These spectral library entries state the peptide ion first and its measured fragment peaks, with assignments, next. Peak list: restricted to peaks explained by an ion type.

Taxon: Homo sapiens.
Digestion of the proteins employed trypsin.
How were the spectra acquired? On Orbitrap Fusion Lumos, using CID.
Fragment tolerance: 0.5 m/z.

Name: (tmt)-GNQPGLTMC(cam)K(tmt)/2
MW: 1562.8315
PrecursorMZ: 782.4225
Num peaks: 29
287.2 3 b1
373.3 4 a2
376.3 6 y1
401.3 14 b2
402.3 1 b2+i
501.3 21 a3
529.3 46 b3
530.3 4 b3+i
536.3 12 y2
537.2 2 y2+i
626.3 3 b4
667.4 14 y3
668.4 1 y3+i
683.3 7 b5
768.6 30 y4
773.9 43 p-18(2+)
796.5 9 b6
797.5 1 b6+i
879.5 2 b7-18
881.5 5 y5
897.5 8 b7
898.6 1 b7+i
938.6 9 y6
1028.7 7 b8
1035.8 100 y7
1146.7 4 y8-17
1188.6 5 b9
1189.6 1 b9+i
1277.7 3 y9
Est. probability: 0.99